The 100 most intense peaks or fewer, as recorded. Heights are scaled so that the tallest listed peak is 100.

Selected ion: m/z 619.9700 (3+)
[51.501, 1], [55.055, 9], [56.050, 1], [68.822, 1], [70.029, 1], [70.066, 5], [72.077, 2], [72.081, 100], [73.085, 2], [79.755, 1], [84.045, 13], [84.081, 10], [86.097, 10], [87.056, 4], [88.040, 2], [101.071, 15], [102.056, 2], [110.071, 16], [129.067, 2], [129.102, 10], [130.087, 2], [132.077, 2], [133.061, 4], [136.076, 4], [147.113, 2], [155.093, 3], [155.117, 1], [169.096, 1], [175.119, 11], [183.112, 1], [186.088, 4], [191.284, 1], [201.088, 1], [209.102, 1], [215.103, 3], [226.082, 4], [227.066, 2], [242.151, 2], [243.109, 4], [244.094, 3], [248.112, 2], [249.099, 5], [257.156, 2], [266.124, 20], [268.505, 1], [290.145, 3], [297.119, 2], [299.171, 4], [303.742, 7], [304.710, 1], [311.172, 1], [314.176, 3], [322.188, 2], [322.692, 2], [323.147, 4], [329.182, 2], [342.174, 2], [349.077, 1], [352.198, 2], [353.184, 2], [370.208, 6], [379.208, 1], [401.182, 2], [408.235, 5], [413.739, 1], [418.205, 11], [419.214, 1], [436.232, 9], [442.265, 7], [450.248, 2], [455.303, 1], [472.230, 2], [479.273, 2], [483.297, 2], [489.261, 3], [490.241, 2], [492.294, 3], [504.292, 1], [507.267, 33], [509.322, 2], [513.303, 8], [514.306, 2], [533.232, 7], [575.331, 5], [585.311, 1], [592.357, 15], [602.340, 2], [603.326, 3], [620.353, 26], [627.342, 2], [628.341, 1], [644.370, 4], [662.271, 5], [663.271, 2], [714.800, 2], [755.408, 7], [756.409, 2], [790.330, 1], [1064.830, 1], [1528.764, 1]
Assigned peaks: 175.12 [y1] | 290.15 [y2] | 418.21 [y3] | 533.23 [y4] | 662.27 [y5] | 790.33 [y6] | 329.18 [b3] | 442.27 [b4] | 513.30 [b5] | 257.16 [b5++] | 627.34 [b6] | 314.18 [b6++] | 755.41 [b7] | 401.18 [y3-NH3] | 183.11 [b2-NH3] | 311.17 [b3-H2O] | 299.17 [int. LAN] | 72.08 [V immonium] | 84.05 [E-H2O immonium] | 84.08 [K-NH3 immonium] | 86.10 [L/I immonium] | 87.06 [N immonium] | 88.04 [D immonium] | 101.07 [Q immonium] | 102.06 [E immonium] | 73.09 [V immonium isotope] | 514.31 [b5 isotope] | 628.34 [b6 isotope] | 663.27 [y5 isotope] | 756.41 [b7 isotope]
Candidates, best first:
  KAELANQVVDQEDQDR (99%)
PTMs: none
Molecular formula: C75H124N24O31
Calculated monoisotopic mass: 1856.8864 Da
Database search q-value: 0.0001
Order not shown by the fragments: K1-E3, V8-D10

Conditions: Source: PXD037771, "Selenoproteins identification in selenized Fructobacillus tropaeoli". Taxon: Fructobacillus tropaeoli. The sample: strain: CRL 2034; material: cell-free extract; medium: MRSf; time: 24 h growth; extract: size-exclusion chromatography selenium peak fraction, trypsin digest. Enzymatic digestion was performed using trypsin. The mass spectrometer used was Q Exactive HF, with HCD as the fragmentation method.